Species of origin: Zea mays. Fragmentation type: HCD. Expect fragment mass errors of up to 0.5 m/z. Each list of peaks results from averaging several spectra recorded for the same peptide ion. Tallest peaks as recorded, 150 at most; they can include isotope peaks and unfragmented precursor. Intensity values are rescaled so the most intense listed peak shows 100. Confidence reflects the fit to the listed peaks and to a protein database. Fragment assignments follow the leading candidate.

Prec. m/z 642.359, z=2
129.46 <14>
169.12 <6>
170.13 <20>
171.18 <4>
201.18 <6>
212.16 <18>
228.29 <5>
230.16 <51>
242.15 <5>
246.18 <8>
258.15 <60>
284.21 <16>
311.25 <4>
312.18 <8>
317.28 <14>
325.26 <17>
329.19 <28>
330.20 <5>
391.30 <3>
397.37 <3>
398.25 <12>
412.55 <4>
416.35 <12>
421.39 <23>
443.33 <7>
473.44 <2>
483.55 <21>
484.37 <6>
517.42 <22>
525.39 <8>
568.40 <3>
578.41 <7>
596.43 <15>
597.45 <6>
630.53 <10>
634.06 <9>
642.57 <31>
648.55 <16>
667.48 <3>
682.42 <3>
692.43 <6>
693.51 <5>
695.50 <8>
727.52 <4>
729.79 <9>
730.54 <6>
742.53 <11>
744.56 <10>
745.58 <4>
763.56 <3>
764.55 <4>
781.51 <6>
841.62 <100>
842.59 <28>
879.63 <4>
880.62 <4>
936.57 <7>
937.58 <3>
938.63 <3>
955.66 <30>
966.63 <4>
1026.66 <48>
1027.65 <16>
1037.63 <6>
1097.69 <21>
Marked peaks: 246.18 is y2 +VK; 317.28 is y3 +A; 416.35 is y4 +V; 517.42 is y5 +T; 630.53 is y6 +I; 744.56 is y7 +N; 841.62 is y8 +P; 421.39 is y8++; 955.66 is y9 +N; 1026.66 is y10 +A; 1097.69 is y11 +A; 258.15 is b2 +WA; 329.19 is b3 +A; 443.33 is b4 +N; 228.29 is y2-H2O; 398.25 is y4-H2O; 727.52 is y7-NH3; 311.25 is b3-H2O; 312.18 is b3-NH3; 230.16 is a2; 745.58 is y7 iso1; 842.59 is y8 iso1; 1027.65 is y10 iso1
Candidate sequences: {"WAANPNITVAVK": "confident"}
Modifications: none
Molecular formula: C59H94N16O16
Theoretical neutral mass: 1282.7034 Da
Matched intensity: 61%
Bond coverage: 10 of 11